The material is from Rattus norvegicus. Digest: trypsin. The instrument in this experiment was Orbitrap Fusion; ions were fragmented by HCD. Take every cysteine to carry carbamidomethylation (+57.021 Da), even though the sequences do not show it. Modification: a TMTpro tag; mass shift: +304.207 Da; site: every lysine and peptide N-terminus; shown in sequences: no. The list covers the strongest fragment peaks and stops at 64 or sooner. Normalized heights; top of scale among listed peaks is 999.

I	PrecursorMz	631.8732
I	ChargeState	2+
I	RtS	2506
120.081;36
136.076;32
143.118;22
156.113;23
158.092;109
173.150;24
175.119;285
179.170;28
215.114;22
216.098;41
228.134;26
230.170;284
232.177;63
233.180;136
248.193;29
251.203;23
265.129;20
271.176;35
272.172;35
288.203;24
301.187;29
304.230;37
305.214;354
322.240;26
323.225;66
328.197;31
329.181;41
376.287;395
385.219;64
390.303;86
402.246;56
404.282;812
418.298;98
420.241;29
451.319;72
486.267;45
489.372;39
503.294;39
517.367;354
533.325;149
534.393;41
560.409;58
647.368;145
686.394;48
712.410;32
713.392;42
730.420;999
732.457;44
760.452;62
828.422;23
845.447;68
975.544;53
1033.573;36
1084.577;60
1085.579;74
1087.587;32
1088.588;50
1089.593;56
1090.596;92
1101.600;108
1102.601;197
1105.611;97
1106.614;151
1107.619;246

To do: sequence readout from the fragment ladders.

Precursor at m/z 631.8732 and 2+, hence neutral mass 1261.732 Da.

Starting from water plus a proton (19.018), the y series reads from the C-terminus:
y1 175.119: +156.101 = R
y2 288.203: +113.084 = L/I
y(n) 402.246: +114.043 = perhaps N, or G + G
y(n) 503.294: +101.048 = T
y(n) 730.420: +227.126 = a gap that could be A + R, or L/I + N, or Q + V
y(n) 845.447: +115.027 = D
Remainder from the last y ion to MH+: 417.29 = L/I with the terminal +304.21

b series, read from the N-terminus, starting from a proton (1.007):
b1 418.298: +417.291 = L/I with the terminal +304.21
b2 533.325: +115.027 = D
b(n) 647.368: +114.043 = perhaps N, or G + G
b(n) 760.452: +113.084 = L/I
b(n) 975.544: +215.092 = a gap that could be N + T, or Q + S
Gap from the last b ion to MH+ - H2O: 269.18 = a gap that could be L/I + R

Reading, N- to C-terminus: LD{114.043}LT{114.043}LR (unresolved stretches are given as masses). L is written for L/I.

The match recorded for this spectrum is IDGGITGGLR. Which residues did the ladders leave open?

- GG: calculated 114.043, observed 114.043
- GG: calculated 114.043, observed 114.043
Whole peptide: calculated 1261.731 Da, measured 1261.732.

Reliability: 99%
Fragment matches:
158.092 → y1-NH3
175.119 → y1
216.098 → int(TGG)
228.134 → int(GGI)
271.176 → y2-NH3
288.203 → y2
305.214 → whole tag
328.197 → y3-NH3
329.181 → int(GGIT)
385.219 → y4-NH3
390.303 → a1
402.246 → y4
418.298 → b1
486.267 → y5-NH3
503.294 → y5
533.325 → b2
647.368 → b4
712.410 → y8-H2O
713.392 → y8-NH3
730.420 → y8
732.457 → a5
760.452 → b5
828.422 → y9-NH3
845.447 → y9
975.544 → b8